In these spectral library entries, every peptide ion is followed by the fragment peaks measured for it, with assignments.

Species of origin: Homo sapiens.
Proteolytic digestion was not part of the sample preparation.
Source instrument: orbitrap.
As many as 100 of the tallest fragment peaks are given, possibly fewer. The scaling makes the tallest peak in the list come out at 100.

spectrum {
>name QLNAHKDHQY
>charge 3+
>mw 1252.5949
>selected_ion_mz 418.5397
M/Z | RelativeIntensity (%) | ion
87.056 | 11 | immonium N
101.071 | 35 | a1
102.055 | 4 | 
104.053 | 3 | 
110.072 | 87 | immonium H
119.050 | 3 | 
120.081 | 6 | 
129.066 | 13 | 
129.102 | 43 | 
134.060 | 3 | 
136.076 | 100 | immonium Y
141.066 | 9 | 
147.077 | 5 | 
149.023 | 30 | 
155.093 | 2 | 
156.077 | 6 | 
158.092 | 6 | 
165.055 | 19 | 
167.034 | 4 | 
181.109 | 2 | AH-CO internal
182.082 | 29 | y1
196.145 | 19 | 
197.129 | 76 | 
209.104 | 7 | AH internal
214.155 | 8 | a2
218.759 | 3 | 
224.139 | 12 | b2-H2O
225.122 | 10 | b2-NH3
228.134 | 3 | LN internal
247.107 | 16 | 
253.093 | 11 | DH internal
266.126 | 3 | HQ internal
266.161 | 3 | HK internal
278.123 | 2 | 
284.136 | 3 | 
292.130 | 28 | y2-H2O
293.113 | 27 | y2-NH3
310.140 | 8 | y2
323.145 | 3 | NAH internal
338.182 | 14 | b3-H2O
339.166 | 20 | b3-NH3
346.502 | 3 | 
352.170 | 4 | 
353.194 | 3 | 
363.177 | 3 | 
381.188 | 5 | HKD internal
398.869 | 2 | 
405.681 | 6 | y6-NH3++
409.220 | 17 | b4-H2O
410.209 | 2 | b4-NH3
412.161 | 6 | 
414.193 | 6 | y6++
434.216 | 2 | 
441.198 | 7 | y7-NH3++
441.711 | 2 | 
447.199 | 8 | y3
447.345 | 2 | 
450.228 | 4 | 
455.224 | 3 | 
463.734 | 5 | b8-H2O++
464.228 | 10 | b8-NH3++
474.214 | 3 | 
489.709 | 7 | 
492.223 | 2 | 
497.216 | 3 | 
498.218 | 11 | y8-NH3++
505.752 | 2 | 
506.735 | 8 | y8++
509.245 | 7 | KDHQ internal
518.250 | 4 | HKDH internal
518.283 | 10 | 
519.263 | 11 | 
519.742 | 5 | 
528.260 | 2 | b9-NH3++
531.775 | 3 | 
536.765 | 2 | b9++
537.262 | 3 | 
545.198 | 6 | y4-NH3
547.267 | 3 | b5-NH3
562.223 | 5 | y4
564.280 | 3 | b5
583.293 | 2 | 
589.286 | 2 | 
619.294 | 2 | 
621.296 | 2 | 
646.305 | 6 | 
672.306 | 2 | y5-H2O
673.296 | 11 | y5-NH3
675.341 | 4 | 
686.296 | 3 | 
690.319 | 16 | y5
703.329 | 6 | 
810.360 | 2 | y6-NH3
814.358 | 3 | 
827.376 | 3 | y6
832.342 | 3 | 
898.446 | 14 | 
944.470 | 11 | b8
1218.569 | 12 | 
1253.603 | 69 | parent
}
Probability correct: 0.99

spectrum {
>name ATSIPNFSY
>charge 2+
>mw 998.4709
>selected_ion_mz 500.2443
M/Z | RelativeIntensity (%) | ion
70.065 | 42 | immonium P
72.082 | 23 | 
74.061 | 8 | immonium T
83.061 | 5 | 
84.045 | 6 | 
84.082 | 11 | 
86.097 | 100 | immonium L/I
87.056 | 4 | immonium N
88.040 | 1 | 
101.071 | 6 | 
102.056 | 3 | 
110.060 | 3 | 
110.072 | 6 | 
115.087 | 3 | 
119.050 | 2 | 
120.081 | 73 | immonium F
123.044 | 4 | 
127.087 | 8 | 
129.102 | 12 | 
132.102 | 7 | 
136.076 | 81 | immonium Y
145.097 | 31 | a2
147.044 | 2 | 
155.082 | 15 | b2-H2O
155.118 | 6 | 
159.092 | 2 | 
165.055 | 52 | 
167.082 | 5 | 
171.076 | 3 | 
173.093 | 29 | b2
173.129 | 15 | SI-CO internal
182.082 | 100 | y1
183.113 | 3 | SI-H2O internal
185.165 | 2 | 
195.077 | 3 | 
197.093 | 2 | 
199.072 | 2 | 
199.145 | 19 | 
201.123 | 6 | SI internal
207.113 | 5 | FS-CO internal
212.104 | 87 | PN internal
218.081 | 4 | 
218.107 | 2 | 
223.108 | 8 | 
224.103 | 39 | 
229.131 | 3 | 
230.151 | 2 | 
234.124 | 7 | NF-CO internal
235.107 | 9 | FS internal
235.144 | 2 | 
242.114 | 53 | b3-H2O
243.155 | 4 | 
247.113 | 2 | 
249.160 | 4 | 
251.104 | 4 | y2-H2O
260.125 | 8 | b3
262.119 | 9 | NF internal
269.114 | 35 | y2
280.164 | 1 | 
309.192 | 5 | 
310.175 | 4 | 
314.150 | 4 | 
318.146 | 3 | 
327.203 | 12 | 
331.135 | 1 | 
331.176 | 13 | 
337.189 | 4 | 
339.167 | 1 | 
341.160 | 2 | 
345.215 | 7 | a4
349.152 | 2 | NFS internal
355.197 | 15 | b4-H2O
359.172 | 45 | PNF internal
367.210 | 8 | 
369.262 | 4 | 
373.208 | 6 | b4
383.172 | 2 | 
394.211 | 2 | 
398.171 | 2 | y3-H2O
401.182 | 10 | 
411.165 | 10 | 
416.183 | 2 | y3
418.209 | 6 | 
428.194 | 13 | 
429.180 | 8 | 
433.155 | 5 | 
446.206 | 18 | PNFS internal
447.197 | 2 | 
512.214 | 2 | y4-H2O
531.249 | 2 | 
541.277 | 2 | 
566.300 | 2 | b6-H2O
584.306 | 2 | b6
592.244 | 2 | 
600.286 | 4 | 
609.273 | 8 | y5-H2O
610.259 | 5 | y5-NH3
627.277 | 24 | y5
687.309 | 2 | 
753.497 | 2 | 
}
Probability correct: 0.99

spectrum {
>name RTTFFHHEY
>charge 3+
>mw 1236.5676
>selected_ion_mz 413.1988
M/Z | RelativeIntensity (%) | ion
86.097 | 4 | 
91.055 | 3 | 
93.046 | 2 | 
102.056 | 13 | immonium E
110.072 | 89 | immonium H
112.087 | 2 | immonium R-NH3
119.050 | 3 | 
120.081 | 100 | immonium F
129.103 | 10 | 
136.076 | 50 | immonium Y
138.067 | 1 | 
157.109 | 2 | 
165.055 | 12 | 
182.082 | 17 | y1
183.150 | 2 | 
239.114 | 3 | HE-CO internal
240.147 | 1 | b2-H2O
247.110 | 7 | 
247.132 | 2 | HH-CO internal
249.098 | 4 | HE-H2O internal
251.153 | 1 | 
258.099 | 5 | 
258.156 | 3 | b2
267.109 | 12 | HE internal
275.126 | 15 | HH internal
285.130 | 5 | 
287.185 | 1 | 
293.114 | 10 | y2-H2O
304.383 | 1 | 
315.179 | 8 | 
331.209 | 6 | a3
341.194 | 5 | b3-H2O
359.205 | 29 | b3
386.158 | 7 | 
404.178 | 4 | 
422.192 | 5 | FHH internal
427.256 | 3 | 
432.165 | 1 | 
434.257 | 2 | 
448.185 | 16 | y3
462.248 | 5 | 
478.279 | 17 | a4
488.271 | 1 | b4-H2O
506.274 | 22 | b4
516.278 | 1 | 
551.244 | 1 | 
567.243 | 2 | 
570.321 | 6 | 
585.242 | 8 | y4
598.315 | 7 | 
625.348 | 8 | a5
653.342 | 13 | b5
732.309 | 3 | y5
745.394 | 2 | 
746.417 | 4 | 
762.407 | 17 | a6
772.404 | 1 | 
773.393 | 3 | 
790.399 | 49 | b6
792.424 | 2 | 
899.467 | 4 | 
927.476 | 3 | 
1056.511 | 3 | b8
1074.534 | 4 | 
1237.579 | 23 | parent
}
Probability correct: 0.99